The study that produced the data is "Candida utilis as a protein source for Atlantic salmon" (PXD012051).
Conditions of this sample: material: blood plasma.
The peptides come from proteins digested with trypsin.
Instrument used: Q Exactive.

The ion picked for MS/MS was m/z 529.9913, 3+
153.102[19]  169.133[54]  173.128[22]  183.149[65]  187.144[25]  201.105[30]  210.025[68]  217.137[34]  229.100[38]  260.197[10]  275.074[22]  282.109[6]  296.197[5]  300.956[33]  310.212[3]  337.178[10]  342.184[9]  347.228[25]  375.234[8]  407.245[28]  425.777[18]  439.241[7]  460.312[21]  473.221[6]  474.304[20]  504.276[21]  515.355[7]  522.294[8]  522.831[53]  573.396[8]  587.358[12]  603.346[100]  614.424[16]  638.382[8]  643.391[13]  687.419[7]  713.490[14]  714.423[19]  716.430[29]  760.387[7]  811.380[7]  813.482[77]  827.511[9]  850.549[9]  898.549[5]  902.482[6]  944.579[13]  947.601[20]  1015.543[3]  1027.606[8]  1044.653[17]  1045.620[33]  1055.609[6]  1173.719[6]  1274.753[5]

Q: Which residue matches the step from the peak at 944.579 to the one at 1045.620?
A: The distance between the peaks is 101.041, which fits the residue mass of threonine (T), 101.048.

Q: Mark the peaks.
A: [(260.197, "y2 +LK"), (347.228, "y3 +S"), (460.312, "y4 +I"), (573.396, "y5 +I"), (944.579, "y8 +EEL"), (1045.620, "y9 +T"), (1173.719, "y10 +K"), (587.358, "y10^2+"), (1274.753, "y11 +T"), (687.419, "y12^2+ +V"), (902.482, "b8"), (1027.606, "y9-H2O"), (296.197, "b3-H2O"), (187.144, "a2")]

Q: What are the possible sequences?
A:
- LTVTKTEELIISLK [almost certain, 99%]
Probably co-isolated: SNPMLPPHVVLAIAK, charge 3, m/z 529.64; its peaks: y5 515.355, y6 614.424, y7 713.490, y8 850.549, y9 947.601, y10 1044.653